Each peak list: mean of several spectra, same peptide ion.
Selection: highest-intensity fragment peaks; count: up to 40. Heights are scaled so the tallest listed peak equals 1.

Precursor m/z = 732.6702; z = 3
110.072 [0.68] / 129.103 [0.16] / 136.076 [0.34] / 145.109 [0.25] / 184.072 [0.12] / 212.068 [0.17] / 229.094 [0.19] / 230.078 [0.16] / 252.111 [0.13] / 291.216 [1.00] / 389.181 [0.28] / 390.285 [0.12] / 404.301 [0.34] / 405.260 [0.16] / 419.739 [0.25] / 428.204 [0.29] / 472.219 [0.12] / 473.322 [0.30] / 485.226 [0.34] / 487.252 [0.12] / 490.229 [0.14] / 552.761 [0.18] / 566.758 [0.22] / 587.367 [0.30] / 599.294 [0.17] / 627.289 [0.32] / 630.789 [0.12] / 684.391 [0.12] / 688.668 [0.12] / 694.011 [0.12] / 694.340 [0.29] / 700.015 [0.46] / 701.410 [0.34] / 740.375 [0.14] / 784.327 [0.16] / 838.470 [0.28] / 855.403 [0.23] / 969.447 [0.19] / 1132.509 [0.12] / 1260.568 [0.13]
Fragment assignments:
ion	m/z
y1+ +K(+144.10)	291.216
y2+ +I	404.301
b2+ +(+144.10)-ED	389.181
b3+ +T	490.229
b4+ +H	627.289
b5+ +L	740.375
b6+ +D	855.403
b6++	428.204
b7+ +N	969.447
b7++	485.226
b8+ +Y	1132.509
b8++	566.758
b9+ +Q	1260.568
b9++	630.789
y3-H3PO4+	473.322
y4-H3PO4+	587.367
y5-H3PO4+	701.410
y6-H3PO4+	838.470
y6-H3PO4++	419.739
b3-H2O+	472.219
a4+	599.294
prec-H3PO4+++	700.015
int NN	229.094
int DN	230.078
int HN	252.111
H immonium	110.072
Y immonium	136.076
intact tag	145.109
Top candidate: (+144.10)-EDTHLDNYQHNNS(+79.97)IK(+144.10) [99%]
Elemental formula: C84[13C]6H139N26[15N]2O34P; Intensity explained: 81%; Bond coverage: 10 of 14; Order not fixed by the main ion series: E1-D2, H10-S13

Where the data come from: Sample source (organism): Plasmodium falciparum. The peptide ions were fragmented by HCD.